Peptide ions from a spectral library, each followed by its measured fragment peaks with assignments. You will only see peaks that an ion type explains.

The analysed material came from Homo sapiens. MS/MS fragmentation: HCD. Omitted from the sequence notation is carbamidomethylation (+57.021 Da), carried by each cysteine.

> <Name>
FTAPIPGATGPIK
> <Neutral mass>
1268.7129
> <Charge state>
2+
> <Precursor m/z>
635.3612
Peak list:
[120.0807 40.7] "immonium F"
[129.1021 40.8] "y1-H2O"
[130.0860 4.3] "y1-NH3"
[141.1017 8.8] "AP-CO internal"
[147.1124 7.8] "y1"
[155.0812 2.6] "PG internal"
[169.0968 17.8] "AP internal"
[183.1488 32.3] "PI-CO internal"
[211.1435 17.5] "PI internal"
[221.1279 12.5] "a2"
[226.1185 3.5] "PGA internal"
[231.1124 48.0] "b2-H2O"
[242.1849 2.0] "y2-H2O"
[249.1224 7.8] "b2"
[270.1440 2.5] "TAP internal"
[282.1805 5.5] "API internal"
[302.1495 15.6] "b3-H2O"
[357.2495 3.3] "y3"
[370.7174 20.0] "y8++"
[414.2712 5.9] "y4"
[417.2102 2.7] "b4"
[515.3194 5.4] "y5"
[643.3777 5.0] "y7"
[722.4188 4.6] "y8-H2O"
[740.4289 100.0] "y8"
[853.5128 5.3] "y9"
[950.5657 31.5] "y10"
[1021.6019 9.2] "y11"
ID confidence: 99%

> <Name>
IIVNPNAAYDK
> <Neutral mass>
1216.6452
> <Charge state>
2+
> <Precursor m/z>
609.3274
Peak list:
[129.1020 12.8] "y1-H2O"
[130.0862 9.4] "y1-NH3"
[136.0752 8.2] "immonium Y"
[147.1124 18.4] "y1"
[185.1643 6.2] "IV-CO internal"
[186.1231 3.7] "VN-CO internal"
[199.1799 100.0] "a2"
[212.1015 6.2] "NP internal"
[213.1589 4.9] "IV internal"
[214.1179 13.5] "VN internal"
[227.1747 58.4] "b2"
[262.1400 6.1] "y2"
[283.1400 7.4] "PNA internal"
[306.1451 2.6] "AAY internal"
[326.2446 6.8] "b3"
[327.2044 2.4] "IVN internal"
[354.1776 6.6] "PNAA internal"
[389.6880 12.1] "y7++"
[397.1837 3.4] "NPNA internal"
[425.2037 9.0] "y3"
[478.2258 4.1] "y4-H2O"
[496.2390 10.2] "y4"
[517.2378 4.3] "PNAAY internal"
[567.2803 12.4] "y5"
[632.2649 7.2] "PNAAYD internal"
[681.3179 6.7] "y6"
[761.3494 3.4] "y7-NH3"
[778.3707 70.0] "y7"
[892.4136 30.8] "y8"
[991.4810 52.7] "y9"
ID confidence: 99%

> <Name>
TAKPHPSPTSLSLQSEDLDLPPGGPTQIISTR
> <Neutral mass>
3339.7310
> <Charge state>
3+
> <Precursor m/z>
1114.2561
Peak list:
[175.1187 1.9] "y1"
[235.1181 1.7] "PH internal"
[276.1655 1.4] "y2"
[363.1977 6.5] "y3"
[476.2819 3.5] "y4"
[535.2997 2.7] "b5"
[563.8140 7.8] "y11++"
[589.3632 2.3] "y5"
[612.3399 100.0] "y12++"
[668.8787 2.0] "y13++"
[723.3902 2.9] "b14++"
[831.4279 1.9] "b16++"
[888.9400 4.4] "b17++"
[889.4391 5.4] "b17++ 13C"
[915.5216 2.9] "y8"
[945.4830 4.7] "b18++"
[972.5482 3.4] "y9"
[993.9965 3.2] "b19-H2O++"
[1002.9958 15.3] "b19++"
[1029.5676 3.9] "y10"
[1050.5393 4.5] "b20-H2O++"
[1059.5387 21.9] "b20++"
[1108.0649 2.8] "b21++"
[1108.5701 4.3] "prec-NH3+++"
[1117.6001 1.7] "b11"
[1126.6211 16.5] "y11"
[1204.6245 1.2] "b12"
[1205.6597 2.5] "y12-H2O"
[1223.6725 66.1] "y12"
[1336.7671 3.4] "y13"
[1445.7634 1.6] "b14"
[1446.7665 1.7] "b14 13C"
[1451.7908 3.1] "y14"
[1452.8015 3.1] "y14 13C"
[2004.9717 1.0] "b19"
[2118.0818 6.2] "b20"
ID confidence: 90%

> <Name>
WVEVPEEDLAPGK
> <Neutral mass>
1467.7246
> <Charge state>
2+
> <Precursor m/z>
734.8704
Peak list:
[129.1021 14.9] "y1-H2O"
[130.0860 3.3] "y1-NH3"
[147.1133 3.6] "y1"
[159.0916 28.2] "immonium W"
[185.1292 2.4] "LA internal"
[197.1290 2.8] "VP internal"
[204.1334 3.0] "y2"
[226.1188 29.4] "APG internal"
[227.1020 3.8] "PE internal"
[258.1605 71.4] "a2"
[286.1551 58.0] "b2"
[301.1869 39.3] "y3"
[356.1467 12.8] "PEE internal"
[372.2247 14.9] "y4"
[415.1975 51.0] "b3"
[478.2403 12.2] "y9++"
[485.3088 4.7] "y5"
[486.2722 6.8] "a4"
[514.2642 7.8] "b4"
[655.2908 39.8] "PEEDLA internal"
[955.4737 100.0] "y9"
[1054.5350 15.9] "y10"
[1183.5740 32.8] "y11"
ID confidence: 99%

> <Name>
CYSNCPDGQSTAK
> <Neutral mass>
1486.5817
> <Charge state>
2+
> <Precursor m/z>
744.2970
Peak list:
[129.1020 3.3] "y1-H2O"
[133.0423 18.3] "a1"
[136.0750 5.2] "immonium Y"
[147.1122 5.9] "y1"
[202.0821 4.0] "SN internal"
[218.1488 3.3] "y2"
[296.1053 100.0] "a2"
[324.0990 28.6] "b2"
[393.1223 5.1] "b3-H2O"
[406.2278 15.3] "y4"
[411.1308 19.1] "b3"
[525.1713 10.8] "b4"
[591.3054 25.2] "y6"
[668.1793 5.2] "b5-NH3"
[685.2000 6.3] "b5"
[803.3871 77.2] "y8"
[963.4091 13.3] "y9"
[1077.4482 16.2] "y10"
[1164.4978 34.8] "y11"
ID confidence: 99%

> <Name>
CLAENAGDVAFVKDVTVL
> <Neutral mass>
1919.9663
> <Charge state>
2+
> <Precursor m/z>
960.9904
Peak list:
[120.0807 12.8] "immonium F"
[133.0428 14.0] "a1"
[173.1281 21.4] "VT-CO internal"
[183.1125 11.6] "VT-H2O internal"
[185.1276 3.6] "LA internal"
[201.0871 8.2] "AE internal"
[201.1227 26.6] "VT internal"
[228.1698 3.5] "VK internal"
[231.1698 11.8] "y2"
[244.0922 4.5] "EN internal"
[244.1286 6.6] "KD internal"
[246.1263 100.0] "a2"
[274.1214 63.6] "b2"
[298.1400 6.7] "DVT-H2O internal"
[315.1298 11.2] "AEN internal"
[316.1509 3.6] "DVT internal"
[318.1805 4.5] "VAF internal"
[332.2164 3.3] "y3"
[343.1963 12.8] "VKD internal"
[345.1579 70.4] "b3"
[358.1340 3.4] "NAGD internal"
[386.1636 5.4] "AENA internal"
[442.2635 3.0] "VKDV internal"
[444.2446 10.8] "KDVT internal"
[446.2066 6.0] "a4"
[456.1875 3.1] "b4-H2O"
[474.2013 19.2] "b4"
[571.2164 10.8] "b5-NH3"
[588.2418 8.1] "b5"
[642.2547 22.1] "b6-NH3"
[659.2786 16.0] "b6"
[674.4069 22.3] "y6"
[745.8482 7.5] "b14++"
[773.4791 7.1] "y7"
[813.3139 3.2] "b8-H2O"
[814.2895 3.9] "b8-NH3"
[831.3270 6.3] "b8"
[913.3662 7.0] "b9-NH3"
[920.5463 5.9] "y8"
[930.3972 5.0] "b9"
[984.4108 6.0] "b10-NH3"
[991.5824 7.1] "y9"
[1001.4263 5.2] "b10"
[1090.6544 3.8] "y10"
[1148.5090 3.8] "b11"
[1230.5365 3.1] "b12-NH3"
[1247.5690 4.3] "b12"
[1262.6968 7.3] "y12"
[1333.7260 3.4] "y13"
[1447.7756 5.9] "y14"
[1490.6759 3.7] "b14"
[1576.8198 3.3] "y15"
[1589.7482 3.5] "b15"
[1647.8419 5.0] "y16"
ID confidence: 99%